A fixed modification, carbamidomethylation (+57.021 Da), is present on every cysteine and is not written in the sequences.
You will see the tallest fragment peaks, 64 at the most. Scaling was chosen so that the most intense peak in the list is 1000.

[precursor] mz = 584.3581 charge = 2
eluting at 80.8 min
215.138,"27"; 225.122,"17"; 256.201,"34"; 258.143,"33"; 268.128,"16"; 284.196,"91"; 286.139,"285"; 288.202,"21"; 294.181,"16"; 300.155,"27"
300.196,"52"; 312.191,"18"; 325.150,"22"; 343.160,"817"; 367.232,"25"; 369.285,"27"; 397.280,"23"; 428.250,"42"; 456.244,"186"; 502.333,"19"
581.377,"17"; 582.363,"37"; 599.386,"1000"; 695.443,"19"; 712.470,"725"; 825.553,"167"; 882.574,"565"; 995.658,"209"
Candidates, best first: {"[+43.0058]-ELGIIPTIIR": 0.99}
PTMs: carbamylation on the N-terminus | Calculated monoisotopic mass: 1166.7023 Da | Precursor mass error: -0.6 ppm | Backbone bonds with an ion: 7 of 9 | Protein match: Probable aminopeptidase NPEPL1 (NPEPL1, Q8NDH3) | Residues: 207-216 | Taxon: Homo sapiens | Neutral mass: 1166.702 Da
Assignments:
- 215.14: int. TI
- 258.14: a(2)
- 268.13: b(2)-H2O
- 284.20: int. LGI
- 286.14: b(2)
- 288.20: y(2)
- 294.18: int. IPT-H2O
- 300.20: y(5)++
- 312.19: int. IPT
- 325.15: b(3)-H2O
- 343.16: b(3)
- 397.28: int. LGII
- 428.25: a(4)
- 456.24: b(4)
- 502.33: y(4)
- 581.38: y(5)-H2O
- 582.36: y(5)-NH3
- 599.39: y(5)
- 695.44: y(6)-NH3
- 712.47: y(6)
- 825.55: y(7)
- 882.57: y(8)
- 995.66: y(9)

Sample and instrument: Organism: Homo sapiens. The sample: strain: BT-474; material: cultured breast cancer cells; extract: full proteome, hydrophilic strong anion exchange fractionation; fraction: 5. Digestion was done with trypsin. The technique used to fragment the peptides was HCD.